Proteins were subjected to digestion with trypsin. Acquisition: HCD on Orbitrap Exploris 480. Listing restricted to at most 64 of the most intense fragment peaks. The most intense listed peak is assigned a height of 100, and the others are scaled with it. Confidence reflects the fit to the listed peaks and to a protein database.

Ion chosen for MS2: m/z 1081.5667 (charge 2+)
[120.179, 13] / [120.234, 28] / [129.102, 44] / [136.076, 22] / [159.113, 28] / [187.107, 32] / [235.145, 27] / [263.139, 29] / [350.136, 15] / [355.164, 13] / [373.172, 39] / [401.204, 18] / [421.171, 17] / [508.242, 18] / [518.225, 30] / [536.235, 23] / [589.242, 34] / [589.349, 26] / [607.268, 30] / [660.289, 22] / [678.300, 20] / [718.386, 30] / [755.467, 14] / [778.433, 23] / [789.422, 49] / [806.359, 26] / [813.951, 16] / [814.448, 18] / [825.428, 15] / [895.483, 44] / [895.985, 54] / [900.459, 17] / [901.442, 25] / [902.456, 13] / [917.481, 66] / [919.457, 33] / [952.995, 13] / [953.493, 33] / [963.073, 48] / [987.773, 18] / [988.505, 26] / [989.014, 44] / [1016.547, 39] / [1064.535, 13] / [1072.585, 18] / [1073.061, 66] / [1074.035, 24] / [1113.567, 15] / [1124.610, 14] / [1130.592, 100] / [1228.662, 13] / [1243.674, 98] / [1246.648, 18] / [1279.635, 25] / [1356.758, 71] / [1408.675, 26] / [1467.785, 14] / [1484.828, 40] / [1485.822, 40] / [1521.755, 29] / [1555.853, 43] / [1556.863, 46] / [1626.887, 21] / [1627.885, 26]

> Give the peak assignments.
{"718.39": "y6", "789.42": "y7", "917.48": "y8", "1016.55": "y9", "1130.59": "y10", "1243.67": "y11", "1356.76": "y12", "1484.83": "y13", "1555.85": "y14", "778.43": "y14^2+", "1626.89": "y15", "813.95": "y15^2+", "895.48": "y16^2+", "953.00": "y17^2+", "988.51": "y18^2+", "187.11": "b2", "373.17": "b4", "536.24": "b5", "607.27": "b6", "806.36": "b8", "919.46": "b9", "129.10": "y1-H2O", "900.46": "y8-NH3", "1113.57": "y10-NH3", "1467.79": "y13-NH3", "355.16": "b4-H2O", "518.23": "b5-H2O", "901.44": "b9-H2O", "159.11": "a2", "508.24": "a5", "1073.06": "prec-NH3^2+", "350.14": "internal ADY", "421.17": "internal ADYA", "136.08": "imm Y", "814.45": "y15^2+ M+1", "895.99": "y16^2+ M+1", "989.01": "y18^2+ M+1", "1485.82": "y13 M+1", "1556.86": "y14 M+1", "1627.89": "y15 M+1"}

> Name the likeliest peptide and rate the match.
SVADYAAQLLNVQAERQTGK
Conf.: very high

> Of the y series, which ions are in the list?
y6, y7, y8, y9, y10, y11, y12, y13, y14, y15, y16, y17 and y18.

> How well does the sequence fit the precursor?
A theoretical m/z of 1081.5636 puts the error at +2.8 ppm.

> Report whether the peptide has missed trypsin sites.
The number of missed sites is 1: after R16.

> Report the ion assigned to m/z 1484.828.
That's y13 at m/z 1484.828, in other words the last 13 residues (QLLNVQAERQTGK), charge 1+.